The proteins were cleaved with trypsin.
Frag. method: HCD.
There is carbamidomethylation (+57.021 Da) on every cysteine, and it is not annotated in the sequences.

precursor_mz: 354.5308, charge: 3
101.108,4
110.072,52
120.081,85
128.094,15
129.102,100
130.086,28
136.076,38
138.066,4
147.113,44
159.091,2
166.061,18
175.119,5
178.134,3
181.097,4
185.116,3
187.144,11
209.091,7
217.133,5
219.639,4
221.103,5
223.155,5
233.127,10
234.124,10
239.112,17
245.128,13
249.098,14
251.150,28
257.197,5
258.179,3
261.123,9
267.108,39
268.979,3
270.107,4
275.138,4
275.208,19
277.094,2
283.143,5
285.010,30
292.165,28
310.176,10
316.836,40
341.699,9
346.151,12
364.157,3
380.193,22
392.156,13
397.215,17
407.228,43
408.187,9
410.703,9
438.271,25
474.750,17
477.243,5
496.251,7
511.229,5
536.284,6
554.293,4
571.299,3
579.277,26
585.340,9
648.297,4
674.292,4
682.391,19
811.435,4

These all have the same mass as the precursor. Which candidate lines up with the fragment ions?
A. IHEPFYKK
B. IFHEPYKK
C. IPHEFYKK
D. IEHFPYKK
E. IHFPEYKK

The answer is A, IHEPFYKK. Matched b and y ions per candidate: 12 for A, 5 for B, 7 for C, 8 for D and 7 for E.

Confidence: 0.99
Ion assignments: y1-H2O = 129.102, Imm-F = 120.081, Imm-H = 110.072, y1 = 147.113, y7+++ = 316.836, int. HE = 267.108, Imm-Y = 136.076, int. YK = 292.165, b2 = 251.150, y1-NH3 = 130.086, y3 = 438.271, b3 = 380.193, y5 = 682.391, y2 = 275.208, int. HE-CO = 239.112, y6-H2O++ = 397.215, y7++ = 474.750, int. HE-H2O = 249.098, int. PF = 245.128, y4 = 585.340, y5++ = 341.699, int. PFYK = 536.284, b4 = 477.243, y2-H2O = 257.197, int. HEPF = 511.229, a2 = 223.155, int. PF-CO = 217.133, y3++ = 219.639, Imm-K = 101.108, y6 = 811.435, y2-NH3 = 258.179